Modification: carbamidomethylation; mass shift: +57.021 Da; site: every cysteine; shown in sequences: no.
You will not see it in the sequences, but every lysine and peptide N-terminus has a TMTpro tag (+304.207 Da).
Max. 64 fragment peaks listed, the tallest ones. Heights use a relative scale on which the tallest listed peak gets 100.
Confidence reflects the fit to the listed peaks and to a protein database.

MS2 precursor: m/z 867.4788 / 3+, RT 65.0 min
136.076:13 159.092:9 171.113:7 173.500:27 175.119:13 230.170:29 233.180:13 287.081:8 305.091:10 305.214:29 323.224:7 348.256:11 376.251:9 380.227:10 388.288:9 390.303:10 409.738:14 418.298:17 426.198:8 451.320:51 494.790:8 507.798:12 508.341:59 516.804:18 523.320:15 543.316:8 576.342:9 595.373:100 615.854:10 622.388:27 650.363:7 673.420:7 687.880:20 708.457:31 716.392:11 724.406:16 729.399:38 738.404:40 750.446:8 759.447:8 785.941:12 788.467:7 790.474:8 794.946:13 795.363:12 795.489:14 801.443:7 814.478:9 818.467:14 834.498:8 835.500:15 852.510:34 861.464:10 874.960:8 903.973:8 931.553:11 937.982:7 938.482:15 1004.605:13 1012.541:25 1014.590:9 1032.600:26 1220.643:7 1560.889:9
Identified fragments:
| m/z | ion |
|---|---|
| 287.081 | CGS-H2O internal |
| 305.091 | CGS internal |
| 305.214 | tag ion |
| 409.738 | b4++ |
| 451.320 | y1 |
| 507.798 | b6-H2O++ |
| 508.341 | y2 |
| 516.804 | b6++ |
| 576.342 | b2 |
| 595.373 | y3 |
| 615.854 | b8++ |
| 650.363 | b9-H2O++ |
| 687.880 | b10++ |
| 708.457 | y4 |
| 729.399 | b11-H2O++ |
| 738.404 | b11++ |
| 785.941 | b12-H2O++ |
| 790.474 | a4 |
| 794.946 | b12++ |
| 795.489 | y5 |
| 801.443 | b4-NH3 |
| 818.467 | b4 |
| 834.498 | y6-H2O |
| 852.510 | y6 |
| 874.960 | b13++ |
| 931.553 | b5 |
| 937.982 | b15-H2O++ |
| 938.482 | b15-NH3++ |
| 1004.605 | a6 |
| 1012.541 | y7 |
| 1014.590 | b6-H2O |
| 1032.600 | b6 |
Candidates:
1) RDLELTPTSGTLCGSLSGK | 0.99
Modifications: only the fixed ones | Formula: C98[13C]14H192N26[15N]4O37S | Error: +0.4 ppm | Intensity explained: 64% | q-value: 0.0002 | Source protein: MAGUK p55 subfamily member 2 (Mpp2, D3ZAA9) | Taxon: Rattus norvegicus | Measured neutral mass: 2599.415 Da | Residues whose order the peaks leave open: R1-D2, L3-E4, P7-T8, S9-G10

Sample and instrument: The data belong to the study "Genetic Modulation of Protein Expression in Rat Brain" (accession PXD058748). Species: Rattus norvegicus. Experimental condition: material: whole brain. Protease for the digest: trypsin. Instrument: Orbitrap Fusion (fragmentation by HCD).